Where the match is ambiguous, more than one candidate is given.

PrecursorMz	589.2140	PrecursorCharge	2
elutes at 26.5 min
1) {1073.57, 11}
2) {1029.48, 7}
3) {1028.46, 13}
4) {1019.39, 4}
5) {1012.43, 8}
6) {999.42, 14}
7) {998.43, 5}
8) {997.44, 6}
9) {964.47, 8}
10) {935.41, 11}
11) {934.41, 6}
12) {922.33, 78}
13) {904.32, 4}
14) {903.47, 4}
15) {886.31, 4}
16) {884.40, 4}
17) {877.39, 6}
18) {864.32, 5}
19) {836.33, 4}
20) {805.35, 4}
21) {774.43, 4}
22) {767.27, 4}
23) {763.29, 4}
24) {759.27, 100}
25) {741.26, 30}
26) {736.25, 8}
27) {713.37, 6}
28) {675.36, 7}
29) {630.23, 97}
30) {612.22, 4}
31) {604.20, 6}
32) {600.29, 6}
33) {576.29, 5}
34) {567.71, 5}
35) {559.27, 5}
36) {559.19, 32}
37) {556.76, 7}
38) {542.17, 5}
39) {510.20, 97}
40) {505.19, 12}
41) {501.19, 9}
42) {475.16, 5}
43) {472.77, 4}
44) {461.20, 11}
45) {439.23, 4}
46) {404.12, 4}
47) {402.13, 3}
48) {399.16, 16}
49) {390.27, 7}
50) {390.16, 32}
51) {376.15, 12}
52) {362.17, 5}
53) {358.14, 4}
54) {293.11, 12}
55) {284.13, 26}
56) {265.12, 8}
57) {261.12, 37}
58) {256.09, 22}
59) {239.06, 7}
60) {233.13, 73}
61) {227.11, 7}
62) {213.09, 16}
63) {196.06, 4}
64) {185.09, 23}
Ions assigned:
m/z 759.27: y7
m/z 630.23: y6
m/z 510.20: y9^2
m/z 922.33: y8
m/z 233.13: int(PY-28)
m/z 261.12: int(PY)
m/z 559.19: y5
m/z 390.16: int(PYE)
m/z 741.26: y7-18
m/z 284.13: y3
m/z 256.09: b2
m/z 399.16: y4
m/z 293.11: int(YE)
m/z 461.20: int(PYEA)
m/z 501.19: y9-18^2
m/z 265.12: int(YE-28)
m/z 736.25: int(PYEAC[Carbamidomethyl]D)
m/z 227.11: y2
m/z 404.12: int(AC[Carbamidomethyl]DG)
m/z 612.22: y6-18
m/z 1019.39: y9
m/z 904.32: y8-18
Best hit: [Carbamyl]-DPYEAC[Carbamidomethyl]DGAH
Confidence in the match: 99%
Not ruled out: none
Chemical formula: C47H64N14O20S
Monoisotopic mass: 1176.4142 Da
Share of listed intensity explained: 71%
Bonds covered: 8 of 9
Protein match: UDP-glucose 6-dehydrogenase (UGDH, O60701)
Position in protein: 400-409
Species: Homo sapiens
Order not fixed by the main ion series: A9-H10

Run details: The sample analysed here came from Homo sapiens. The sample: strain: BT-474; material: cultured breast cancer cells; extract: full proteome, hydrophilic strong anion exchange fractionation; fraction: 24. The fragmentation method was HCD.